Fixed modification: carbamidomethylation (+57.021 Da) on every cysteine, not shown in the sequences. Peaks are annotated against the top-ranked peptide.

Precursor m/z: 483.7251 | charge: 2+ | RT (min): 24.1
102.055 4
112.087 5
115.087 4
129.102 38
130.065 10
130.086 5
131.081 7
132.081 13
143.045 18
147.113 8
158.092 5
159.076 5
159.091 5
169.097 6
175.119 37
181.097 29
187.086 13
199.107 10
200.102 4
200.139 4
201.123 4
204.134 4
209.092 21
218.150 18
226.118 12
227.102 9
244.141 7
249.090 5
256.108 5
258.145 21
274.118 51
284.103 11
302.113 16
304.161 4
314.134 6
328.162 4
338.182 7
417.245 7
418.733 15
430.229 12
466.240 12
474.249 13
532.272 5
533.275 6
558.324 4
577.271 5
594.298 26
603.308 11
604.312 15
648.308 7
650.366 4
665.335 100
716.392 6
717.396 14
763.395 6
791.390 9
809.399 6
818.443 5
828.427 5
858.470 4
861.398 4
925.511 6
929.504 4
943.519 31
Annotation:
y1+ 175.119
y2+ 338.182
y3+ 466.240
y4+ 594.298
y5+ 665.335
b2+ 302.113
y1-NH3+ 158.092
y4-NH3+ 577.271
y5-NH3+ 648.308
b2-H2O+ 284.103
a2+ 274.118
int AQQ 328.162
imm R-NH3 112.087
imm W 159.091
Candidates:
- DWAQQYR	near certain
Modifications: none
Elemental formula: C43H59N13O13
Calculated mass: 965.4355 Da
Backbone bonds with an ion: 5 of 6
From protein: Transmembrane protein 143 (TMEM143, Q96AN5)
Residues: 65-71
Precursor neutral mass: 965.436 Da
Order taken from the database: D1-W2

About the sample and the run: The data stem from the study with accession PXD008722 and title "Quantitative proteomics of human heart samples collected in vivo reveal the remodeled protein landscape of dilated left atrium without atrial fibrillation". Species: Homo sapiens. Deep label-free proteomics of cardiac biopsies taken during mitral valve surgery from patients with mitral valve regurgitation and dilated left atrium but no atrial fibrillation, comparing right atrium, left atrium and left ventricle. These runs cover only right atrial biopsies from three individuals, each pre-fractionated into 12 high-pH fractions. The enzyme used for digestion was trypsin. Fragmentation was carried out by HCD, with Q Exactive as the instrument.